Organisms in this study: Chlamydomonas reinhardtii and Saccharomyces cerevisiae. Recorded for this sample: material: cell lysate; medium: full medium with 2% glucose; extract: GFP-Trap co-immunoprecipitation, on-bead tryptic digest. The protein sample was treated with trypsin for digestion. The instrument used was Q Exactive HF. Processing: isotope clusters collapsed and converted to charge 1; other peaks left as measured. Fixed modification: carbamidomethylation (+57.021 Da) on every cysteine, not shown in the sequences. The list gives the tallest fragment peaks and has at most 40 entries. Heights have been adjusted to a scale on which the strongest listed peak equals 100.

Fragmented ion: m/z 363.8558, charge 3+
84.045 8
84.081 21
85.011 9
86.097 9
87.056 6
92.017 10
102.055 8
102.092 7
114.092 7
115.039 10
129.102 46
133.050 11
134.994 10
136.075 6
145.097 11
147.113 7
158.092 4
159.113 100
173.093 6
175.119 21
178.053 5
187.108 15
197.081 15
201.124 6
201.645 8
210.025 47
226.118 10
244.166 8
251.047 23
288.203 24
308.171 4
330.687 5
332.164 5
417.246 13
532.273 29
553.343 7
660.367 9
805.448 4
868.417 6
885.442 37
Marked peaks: 84.045 Imm-E-H2O; 84.081 Imm-K-NH3; 86.097 Imm-L/I; 87.056 Imm-N; 102.055 Imm-E; 158.092 y1-NH3; 159.113 a2; 175.119 y1; 187.108 b2; 288.203 y2; 330.687 y5 2+; 417.246 y3; 532.273 y4; 660.367 y5; 885.442 y7-H2O
Likeliest peptide: SVENKDEIR
Match confidence: very high
Alternatives: -
Molecular formula: C44H76N14O18; Error: -0.6 ppm; Share of listed intensity explained: 52%; Cleavages seen: 6 of 8; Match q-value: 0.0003; Protein: NAD-specific glutamate dehydrogenase (GDH2, P33327); Protein positions: 280-288; Organism: Saccharomyces cerevisiae; Order not shown by the fragments: S1-V2, E3-N4